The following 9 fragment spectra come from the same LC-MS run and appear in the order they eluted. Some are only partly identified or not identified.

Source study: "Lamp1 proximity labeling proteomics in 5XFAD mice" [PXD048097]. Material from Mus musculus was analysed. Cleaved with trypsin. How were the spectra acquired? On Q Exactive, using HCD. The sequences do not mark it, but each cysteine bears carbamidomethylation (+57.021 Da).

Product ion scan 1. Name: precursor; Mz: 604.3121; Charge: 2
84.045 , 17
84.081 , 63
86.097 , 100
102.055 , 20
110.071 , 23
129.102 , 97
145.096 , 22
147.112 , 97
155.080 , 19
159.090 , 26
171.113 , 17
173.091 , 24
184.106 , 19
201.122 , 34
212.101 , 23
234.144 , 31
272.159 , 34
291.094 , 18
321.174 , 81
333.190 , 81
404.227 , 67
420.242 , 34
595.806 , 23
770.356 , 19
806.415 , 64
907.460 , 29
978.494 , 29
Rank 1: QTATGDTIVSSK
Posterior probability: 99%
Alternatives: none found
Monoisotopic mass: 1206.6092 Da; Order taken from the database: Q1-T2, G5-I8
Labelled peaks:
- imm Q-NH3, 84.045
- imm K-NH3, 84.081
- imm L/I, 86.097
- y1-H2O, 129.102
- internal TA-CO, 145.096
- y1, 147.112
- internal TA-H2O, 155.080
- internal TA, 173.091
- b2-H2O, 212.101
- y2, 234.144
- y3, 321.174
- y4, 420.242
- parent-NH3^2, 595.806
- b8-H2O, 770.356
- y8, 806.415
- y9, 907.460
- y10, 978.494

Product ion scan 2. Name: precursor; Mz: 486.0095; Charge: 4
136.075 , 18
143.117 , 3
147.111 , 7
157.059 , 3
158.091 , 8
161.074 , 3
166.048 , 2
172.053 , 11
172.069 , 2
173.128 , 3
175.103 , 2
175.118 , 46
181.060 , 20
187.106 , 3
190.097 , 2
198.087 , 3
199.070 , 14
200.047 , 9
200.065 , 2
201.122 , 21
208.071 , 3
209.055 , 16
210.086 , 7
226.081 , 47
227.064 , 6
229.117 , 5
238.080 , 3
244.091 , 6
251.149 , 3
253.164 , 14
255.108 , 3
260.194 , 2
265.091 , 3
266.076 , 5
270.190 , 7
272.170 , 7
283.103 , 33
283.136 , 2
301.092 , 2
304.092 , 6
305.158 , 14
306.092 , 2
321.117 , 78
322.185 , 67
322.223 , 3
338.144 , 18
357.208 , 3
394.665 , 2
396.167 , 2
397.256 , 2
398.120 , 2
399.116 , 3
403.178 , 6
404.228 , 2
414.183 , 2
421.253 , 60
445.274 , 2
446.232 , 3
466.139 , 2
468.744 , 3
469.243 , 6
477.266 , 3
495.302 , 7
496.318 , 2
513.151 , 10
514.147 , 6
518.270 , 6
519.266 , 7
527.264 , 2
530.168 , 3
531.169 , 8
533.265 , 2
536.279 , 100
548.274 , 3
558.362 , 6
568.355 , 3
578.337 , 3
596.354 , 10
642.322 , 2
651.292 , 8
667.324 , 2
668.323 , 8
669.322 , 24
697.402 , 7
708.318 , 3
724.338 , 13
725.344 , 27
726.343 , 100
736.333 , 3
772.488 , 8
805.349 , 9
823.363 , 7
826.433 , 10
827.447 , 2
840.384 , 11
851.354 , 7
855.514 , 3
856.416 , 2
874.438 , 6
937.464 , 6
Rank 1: LRPQTYDLQESNVHLK
Posterior probability: 90%
Alternatives: none found
Monoisotopic mass: 1940.0116 Da; Order taken from the database: L1-R2, P3-Q4, Y6-D7, L8-Q9, S11-N12
Labelled peaks:
- imm Y, 136.075
- y1, 147.111
- b3-H2O^2, 175.118
- b2-NH3, 253.164
- y2, 260.194
- b2, 270.190
- y3, 397.256
- y8-H2O^2, 468.744
- y8-NH3^2, 469.243
- b4, 495.302
- y4, 496.318
- a5, 568.355
- b5-H2O, 578.337
- b5, 596.354
- y6, 697.402
- y7, 826.433
- b7-H2O, 856.416
- b7, 874.438
- y8-NH3, 937.464

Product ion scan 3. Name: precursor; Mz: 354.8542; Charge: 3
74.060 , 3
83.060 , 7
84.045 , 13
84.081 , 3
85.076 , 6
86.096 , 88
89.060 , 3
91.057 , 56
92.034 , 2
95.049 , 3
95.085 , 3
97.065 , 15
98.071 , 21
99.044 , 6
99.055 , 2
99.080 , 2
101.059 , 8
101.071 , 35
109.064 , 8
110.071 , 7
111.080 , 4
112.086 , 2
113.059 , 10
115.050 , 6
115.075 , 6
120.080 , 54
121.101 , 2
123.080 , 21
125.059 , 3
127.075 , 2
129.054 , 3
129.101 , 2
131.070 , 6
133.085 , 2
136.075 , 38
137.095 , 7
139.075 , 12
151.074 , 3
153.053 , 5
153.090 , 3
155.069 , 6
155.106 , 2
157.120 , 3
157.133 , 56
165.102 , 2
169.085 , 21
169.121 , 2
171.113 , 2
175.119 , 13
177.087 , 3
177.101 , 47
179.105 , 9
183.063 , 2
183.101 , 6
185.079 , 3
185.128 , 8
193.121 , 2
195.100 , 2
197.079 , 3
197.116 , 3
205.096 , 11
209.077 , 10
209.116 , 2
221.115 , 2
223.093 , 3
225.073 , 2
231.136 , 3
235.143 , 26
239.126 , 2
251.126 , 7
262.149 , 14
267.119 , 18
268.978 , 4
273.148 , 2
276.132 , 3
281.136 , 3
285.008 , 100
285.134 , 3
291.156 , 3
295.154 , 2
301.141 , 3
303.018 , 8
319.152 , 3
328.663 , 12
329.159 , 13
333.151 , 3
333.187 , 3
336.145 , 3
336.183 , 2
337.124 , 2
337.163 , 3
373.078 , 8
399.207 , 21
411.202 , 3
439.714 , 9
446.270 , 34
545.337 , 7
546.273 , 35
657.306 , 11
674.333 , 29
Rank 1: ALGFQFHSR
Posterior probability: 99%
Alternatives: none found
Monoisotopic mass: 1061.5407 Da; Order taken from the database: A1-L2
Labelled peaks:
- imm Q-NH3, 84.045
- imm L/I, 86.096
- imm Q, 101.071
- imm H, 110.071
- imm R-NH3, 112.086
- imm F, 120.080
- a2, 157.133
- y1, 175.119
- b2, 185.128
- y2, 262.149
- y5-H2O^2, 328.663
- y5-NH3^2, 329.159
- internal GFQ, 333.151
- y3, 399.207
- y6^2, 411.202
- y7^2, 439.714
- y4, 546.273
- y5-NH3, 657.306
- y5, 674.333

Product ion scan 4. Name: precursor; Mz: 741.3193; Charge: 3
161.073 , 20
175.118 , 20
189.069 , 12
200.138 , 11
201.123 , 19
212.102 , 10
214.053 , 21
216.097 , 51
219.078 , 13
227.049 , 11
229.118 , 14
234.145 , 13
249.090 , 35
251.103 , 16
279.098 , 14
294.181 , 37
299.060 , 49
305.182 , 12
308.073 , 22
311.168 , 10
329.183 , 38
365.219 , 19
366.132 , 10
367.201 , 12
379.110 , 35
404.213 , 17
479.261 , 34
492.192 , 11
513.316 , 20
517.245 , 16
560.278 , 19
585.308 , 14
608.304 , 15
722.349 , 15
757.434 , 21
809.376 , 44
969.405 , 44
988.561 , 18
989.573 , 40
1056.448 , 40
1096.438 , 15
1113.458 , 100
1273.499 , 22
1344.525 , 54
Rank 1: GMSQLITM(ox)ACGSCSNENAFK
Posterior probability: 99%
Alternatives: none found
Monoisotopic mass: 2220.9272 Da; Order taken from the database: G1-M2, S3-L5, I6-M8, F19-K20
Labelled peaks:
- a2, 161.073
- b2, 189.069
- internal SQ, 216.097
- internal MS, 219.078
- internal TM(ox), 249.090
- y2, 294.181
- internal SQL, 329.183
- y3, 365.219
- y4, 479.261
- b5, 517.245
- y5, 608.304
- y6, 722.349
- y7, 809.376
- y8, 969.405
- y9, 1056.448
- y10-NH3, 1096.438
- y10, 1113.458
- y11, 1273.499
- y12, 1344.525
Looks chimeric with: CM(ox)ALSTAILVGEAK, charge 2, m/z 740.38; its peaks: b2 308.073, b3 379.110, y4 404.213, b4 492.192, y10 988.561

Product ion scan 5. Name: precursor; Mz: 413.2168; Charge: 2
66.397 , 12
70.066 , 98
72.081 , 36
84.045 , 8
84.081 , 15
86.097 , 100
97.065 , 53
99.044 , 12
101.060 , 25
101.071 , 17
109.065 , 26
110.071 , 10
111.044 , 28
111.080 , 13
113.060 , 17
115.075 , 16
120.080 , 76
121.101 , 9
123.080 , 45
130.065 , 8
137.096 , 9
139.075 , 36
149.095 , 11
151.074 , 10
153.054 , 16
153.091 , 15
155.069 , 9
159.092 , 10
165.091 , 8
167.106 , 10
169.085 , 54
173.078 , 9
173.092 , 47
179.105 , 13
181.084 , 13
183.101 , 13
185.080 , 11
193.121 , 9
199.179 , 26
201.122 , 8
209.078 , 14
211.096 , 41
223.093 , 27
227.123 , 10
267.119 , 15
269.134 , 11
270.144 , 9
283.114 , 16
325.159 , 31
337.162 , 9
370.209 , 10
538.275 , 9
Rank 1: QLQWPPG
Posterior probability: 80%
Alternatives: none found
Labelled peaks:
- imm P, 70.066
- imm Q-NH3, 84.045
- imm L/I, 86.097
- a1, 101.071
- imm W, 159.092
- y2, 173.092
- y3, 270.144
- b3, 370.209
- b4-H2O, 538.275

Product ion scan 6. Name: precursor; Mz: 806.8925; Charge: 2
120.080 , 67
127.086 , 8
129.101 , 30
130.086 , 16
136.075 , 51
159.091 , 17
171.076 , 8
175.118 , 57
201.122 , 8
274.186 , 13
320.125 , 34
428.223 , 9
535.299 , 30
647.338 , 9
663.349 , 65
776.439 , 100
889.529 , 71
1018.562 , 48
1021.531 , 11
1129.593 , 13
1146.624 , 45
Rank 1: FGDM(ox)QEIIQNFVR
Posterior probability: 99%
Alternatives: none found
Monoisotopic mass: 1611.7715 Da; Order taken from the database: F1-D3, N10-F11
Labelled peaks:
- imm F, 120.080
- y1, 175.118
- y2, 274.186
- b3, 320.125
- y4, 535.299
- y10^2, 647.338
- y5, 663.349
- y6, 776.439
- y7, 889.529
- y8, 1018.562
- y9-NH3, 1129.593
- y9, 1146.624

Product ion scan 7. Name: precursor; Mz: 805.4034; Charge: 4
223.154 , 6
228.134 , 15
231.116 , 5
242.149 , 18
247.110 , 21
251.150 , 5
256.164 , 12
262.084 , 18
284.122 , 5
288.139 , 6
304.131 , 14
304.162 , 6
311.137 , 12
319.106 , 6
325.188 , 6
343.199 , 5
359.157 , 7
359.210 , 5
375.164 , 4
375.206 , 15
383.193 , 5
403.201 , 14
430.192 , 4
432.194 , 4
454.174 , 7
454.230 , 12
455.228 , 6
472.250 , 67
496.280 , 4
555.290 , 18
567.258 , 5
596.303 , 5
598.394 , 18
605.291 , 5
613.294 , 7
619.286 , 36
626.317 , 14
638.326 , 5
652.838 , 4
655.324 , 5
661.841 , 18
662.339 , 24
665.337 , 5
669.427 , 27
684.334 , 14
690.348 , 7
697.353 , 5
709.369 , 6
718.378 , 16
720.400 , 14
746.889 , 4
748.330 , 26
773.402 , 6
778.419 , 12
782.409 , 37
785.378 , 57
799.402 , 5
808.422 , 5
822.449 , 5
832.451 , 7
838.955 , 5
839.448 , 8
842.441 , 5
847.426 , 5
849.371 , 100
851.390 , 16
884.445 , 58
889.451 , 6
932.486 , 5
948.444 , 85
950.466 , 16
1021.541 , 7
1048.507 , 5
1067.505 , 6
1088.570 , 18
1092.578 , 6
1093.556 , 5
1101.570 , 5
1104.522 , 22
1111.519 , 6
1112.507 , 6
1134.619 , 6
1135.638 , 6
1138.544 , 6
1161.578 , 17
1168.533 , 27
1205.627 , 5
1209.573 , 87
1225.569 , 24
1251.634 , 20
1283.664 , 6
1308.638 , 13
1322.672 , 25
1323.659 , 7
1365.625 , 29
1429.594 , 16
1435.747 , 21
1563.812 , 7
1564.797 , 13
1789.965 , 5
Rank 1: LAASEAATAISHQAIQILGGM(ox)GYVTEM(ox)PAER
Posterior probability: 99%
Alternatives: none found
Monoisotopic mass: 3217.5747 Da; Order taken from the database: L1-A3, A6-H12, G19-M21, M27-A29, E30-R31
Labelled peaks:
- internal LGG, 228.134
- internal IQ, 242.149
- b3, 256.164
- internal GGM(ox), 262.084
- y2, 304.162
- internal GGM(ox)G, 319.106
- b4-H2O, 325.188
- b4, 343.199
- internal AASE, 359.157
- b5-H2O, 454.230
- y4-NH3, 455.228
- b5, 472.250
- y5-CH4SO, 555.290
- b7-H2O, 596.303
- y5, 619.286
- b13^2, 626.317
- b14-H2O^2, 652.838
- b14^2, 661.841
- b14^2 13C, 662.339
- y6-CH4SO, 684.334
- b8-H2O, 697.353
- b15-H2O^2, 709.369
- b15^2, 718.378
- y6, 748.330
- b16-H2O^2, 773.402
- b16^2, 782.409
- y7-CH4SO, 785.378
- b17^2, 838.955
- y7, 849.371
- y8-CH4SO, 884.445
- y8, 948.444
- y19^2, 1048.507
- y9, 1111.519
- y10, 1168.533
- b13, 1251.634
- b14, 1322.672
- y13, 1429.594
- b15, 1435.747
- b16, 1563.812
- b18, 1789.965
Looks chimeric with: M(ox)VGVPAAFDMMLTGR, charge 2, m/z 806.39; its peaks: b2 247.110, b3 304.131, b4 403.201, y11 1209.573, y12 1308.638

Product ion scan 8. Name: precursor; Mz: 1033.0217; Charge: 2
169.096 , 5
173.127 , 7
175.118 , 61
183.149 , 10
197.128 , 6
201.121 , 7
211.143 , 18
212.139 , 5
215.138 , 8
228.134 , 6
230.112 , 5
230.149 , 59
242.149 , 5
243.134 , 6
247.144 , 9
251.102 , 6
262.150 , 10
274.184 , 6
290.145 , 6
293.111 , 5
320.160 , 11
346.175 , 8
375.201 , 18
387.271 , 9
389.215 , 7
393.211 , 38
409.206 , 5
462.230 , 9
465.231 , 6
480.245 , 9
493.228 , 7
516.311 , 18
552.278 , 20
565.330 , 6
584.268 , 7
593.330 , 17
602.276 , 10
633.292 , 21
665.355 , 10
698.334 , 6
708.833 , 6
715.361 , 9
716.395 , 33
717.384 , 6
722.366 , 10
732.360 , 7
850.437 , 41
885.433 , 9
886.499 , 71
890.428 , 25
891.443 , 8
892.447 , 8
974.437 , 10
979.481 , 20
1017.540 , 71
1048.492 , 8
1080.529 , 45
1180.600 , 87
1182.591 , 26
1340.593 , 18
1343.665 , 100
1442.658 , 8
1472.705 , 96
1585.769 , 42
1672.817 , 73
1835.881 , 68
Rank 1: TKYSLEYYMGLAEELVR
Posterior probability: 99%
Alternatives: none found
Monoisotopic mass: 2064.0238 Da; Order taken from the database: T1-K2, G10-L11, A12-E13
Labelled peaks:
- internal SL-CO, 173.127
- y1, 175.118
- internal SL, 201.121
- b2-H2O, 212.139
- internal LE-CO, 215.138
- b2, 230.149
- internal GLA, 242.149
- internal LE, 243.134
- internal YS, 251.102
- y2, 274.184
- internal EY, 293.111
- b3-H2O, 375.201
- y3, 387.271
- b3, 393.211
- b4-H2O, 462.230
- b4, 480.245
- internal YSLE, 493.228
- y4, 516.311
- a5, 565.330
- b5, 593.330
- y6, 716.395
- b6, 722.366
- b7, 885.433
- y8, 886.499
- y9, 1017.540
- b8, 1048.492
- y10, 1180.600
- y11, 1343.665
- y12, 1472.705
- y13, 1585.769
- y14, 1672.817
- y15, 1835.881

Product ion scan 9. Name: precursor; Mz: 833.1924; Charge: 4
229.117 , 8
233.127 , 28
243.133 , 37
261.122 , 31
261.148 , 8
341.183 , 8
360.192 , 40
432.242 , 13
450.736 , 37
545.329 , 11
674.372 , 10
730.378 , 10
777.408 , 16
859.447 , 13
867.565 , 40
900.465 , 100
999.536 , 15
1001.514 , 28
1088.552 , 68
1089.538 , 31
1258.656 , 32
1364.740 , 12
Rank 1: EIYPYVIQELRPTLNELGISTPEELGLDK
Posterior probability: 90%
Alternatives: none found
Monoisotopic mass: 3328.7442 Da; Order taken from the database: E1-I2, Y3-L17, G18-I19, P22-E23, G26-K29
Labelled peaks:
- internal LD, 229.117
- internal YP-CO, 233.127
- b2, 243.133
- internal YP, 261.122
- internal PYV, 360.192
- y4, 432.242
- y8^2, 450.736
- y5, 545.329
- y6, 674.372
- internal PYVIQE, 730.378
- y8, 900.465
- y9, 1001.514
- y10, 1088.552
- y12, 1258.656